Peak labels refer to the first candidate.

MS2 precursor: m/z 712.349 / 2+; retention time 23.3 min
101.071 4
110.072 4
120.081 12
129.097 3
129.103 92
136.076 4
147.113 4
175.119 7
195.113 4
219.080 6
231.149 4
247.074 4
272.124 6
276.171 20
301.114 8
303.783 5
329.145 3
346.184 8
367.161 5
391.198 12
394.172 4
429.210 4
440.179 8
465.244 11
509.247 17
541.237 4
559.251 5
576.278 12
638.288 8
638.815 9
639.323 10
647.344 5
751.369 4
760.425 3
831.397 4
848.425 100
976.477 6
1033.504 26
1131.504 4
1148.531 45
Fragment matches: y1 +R at 175.119; y4 +GGG at 346.184; y5 +Y at 509.247; y6 +E at 638.288; y7 +L at 751.369; y8 +P at 848.425; y9 +Q at 976.477; y10 +G at 1033.504; y11 +D at 1148.531; y12(2+) +K at 638.815; b2 +FK at 276.171; b3 +D at 391.198; b5 +GQ at 576.278; y8-NH3 at 831.397; y11-NH3 at 1131.504; b5-NH3 at 559.251; int DGQ at 301.114; int KDGQ at 429.210; immonium Q at 101.071; immonium F at 120.081; immonium Y at 136.076
Suggested sequence: FKDGQPLEYGGGR, confident, 99%
Modifications: none
Intensity explained: 63%
Backbone bonds with an ion: 10 of 12
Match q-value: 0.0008
Protein match: Protein disulfide-isomerase (LOC116295368, A0A6P8I2E5)
Residues: 105-117
Precursor neutral mass: 1422.683 Da
Termini: one end was not made by the enzyme
Order not shown by the fragments: none

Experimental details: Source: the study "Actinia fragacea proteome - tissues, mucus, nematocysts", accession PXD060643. Source organism: Actinia fragacea. The proteins were cleaved with trypsin. Fragment spectra were generated by HCD and measured on Q Exactive HF.